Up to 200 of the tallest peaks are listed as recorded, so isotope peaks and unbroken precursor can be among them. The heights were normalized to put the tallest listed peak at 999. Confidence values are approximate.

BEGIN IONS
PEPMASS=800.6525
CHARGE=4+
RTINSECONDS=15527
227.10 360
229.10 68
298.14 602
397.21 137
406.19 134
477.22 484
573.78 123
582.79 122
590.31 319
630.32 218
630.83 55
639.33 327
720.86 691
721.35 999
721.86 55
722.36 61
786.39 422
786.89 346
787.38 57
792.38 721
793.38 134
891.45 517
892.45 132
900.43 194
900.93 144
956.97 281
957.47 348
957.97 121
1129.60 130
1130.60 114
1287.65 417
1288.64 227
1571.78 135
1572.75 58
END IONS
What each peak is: int PE = 227.10, int MP = 229.10, int PEA = 298.14, int PEAV = 397.21, y3 = 406.19, y4 = 477.22, b11-18^2 = 573.78, b11^2 = 582.79, y5 = 590.31, b12-18^2 = 630.32, b12^2 = 639.33, b13^2 = 720.86, b14^2 = 786.39, b14^2 13C = 786.89, y7 = 792.38, y7 13C = 793.38, y8 = 891.45, y8 13C = 892.45, b16^2 = 900.43, b16^2 13C = 900.93, b17^2 = 956.97, b17^2 13C = 957.47, b17^2 13C2 = 957.97, y12 = 1287.65
Peptide: GQDVHRGDVVTIYMPMIPEAVVAMLAC(cam)AR (prob. 0.90)
Elemental formula: C138H227N39O40S4
Matched intensity: 80%
Cleavages seen: 11 of 28
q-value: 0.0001
From protein: Acetyl-coenzyme A synthetase 1 (acsA1, Q88EH6)
Precursor neutral mass: 3198.581 Da
Order not fixed by the main ion series: G1-T11, P15-M16, P18-V21, A23-M24, C27-R29

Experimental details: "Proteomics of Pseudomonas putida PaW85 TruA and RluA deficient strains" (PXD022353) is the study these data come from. The biological source of the sample is Pseudomonas putida KT2440. Conditions of this sample: strain: PaW85 (KT2440 isogenic); material: whole cells; genotype: truA deletion; medium: M9 glucose + casamino acids; time: mid-log phase. The proteins underwent trypsin digestion. What were the spectra measured on? LTQ Orbitrap XL.